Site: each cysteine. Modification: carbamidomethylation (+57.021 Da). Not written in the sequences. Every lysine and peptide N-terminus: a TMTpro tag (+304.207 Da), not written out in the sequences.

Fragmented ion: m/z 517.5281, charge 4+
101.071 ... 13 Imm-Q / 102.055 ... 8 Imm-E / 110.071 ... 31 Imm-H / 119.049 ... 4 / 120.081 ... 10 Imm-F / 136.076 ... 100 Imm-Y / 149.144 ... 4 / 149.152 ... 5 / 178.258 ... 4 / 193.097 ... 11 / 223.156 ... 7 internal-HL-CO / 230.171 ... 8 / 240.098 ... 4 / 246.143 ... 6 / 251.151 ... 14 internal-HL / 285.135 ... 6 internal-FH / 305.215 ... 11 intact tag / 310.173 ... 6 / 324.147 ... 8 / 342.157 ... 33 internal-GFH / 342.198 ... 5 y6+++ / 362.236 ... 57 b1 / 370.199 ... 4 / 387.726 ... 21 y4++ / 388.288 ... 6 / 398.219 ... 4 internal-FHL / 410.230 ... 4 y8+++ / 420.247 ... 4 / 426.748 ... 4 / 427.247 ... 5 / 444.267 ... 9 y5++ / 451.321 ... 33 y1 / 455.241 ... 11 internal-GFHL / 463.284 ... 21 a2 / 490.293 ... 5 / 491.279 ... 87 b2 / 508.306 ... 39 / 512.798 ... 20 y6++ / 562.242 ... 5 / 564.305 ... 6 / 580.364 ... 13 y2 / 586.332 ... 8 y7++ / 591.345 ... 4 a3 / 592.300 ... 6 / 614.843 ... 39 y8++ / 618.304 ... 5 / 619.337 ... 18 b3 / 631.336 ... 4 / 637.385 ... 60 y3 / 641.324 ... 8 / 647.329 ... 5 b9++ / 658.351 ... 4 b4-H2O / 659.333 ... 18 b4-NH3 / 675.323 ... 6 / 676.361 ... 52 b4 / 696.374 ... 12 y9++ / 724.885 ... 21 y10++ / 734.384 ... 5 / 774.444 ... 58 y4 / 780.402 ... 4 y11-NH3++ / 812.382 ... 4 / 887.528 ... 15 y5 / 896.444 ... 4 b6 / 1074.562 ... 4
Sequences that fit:
* GEQGYGFHLHGEK | 99%
Mods: only the fixed ones | Formula: C81[13C]14H141N21[15N]4O26 | Calculated monoisotopic mass: 2066.0831 Da | Mass error: +0.1 ppm | Explained intensity: 83% | From protein: Na(+)/H(+) exchange regulatory cofactor NHE-RF2 (Nherf2, Q9JHL1) | Taxon: Mus musculus | Neutral mass: 2066.083 Da | Residues whose order the peaks leave open: none

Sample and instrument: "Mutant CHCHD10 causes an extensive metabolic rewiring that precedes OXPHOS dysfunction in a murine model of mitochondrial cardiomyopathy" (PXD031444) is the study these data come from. Species sampled: Mus musculus. Recorded for this sample: material: heart. The sample was digested using trypsin. How were the spectra acquired? On Orbitrap Fusion Lumos, using HCD.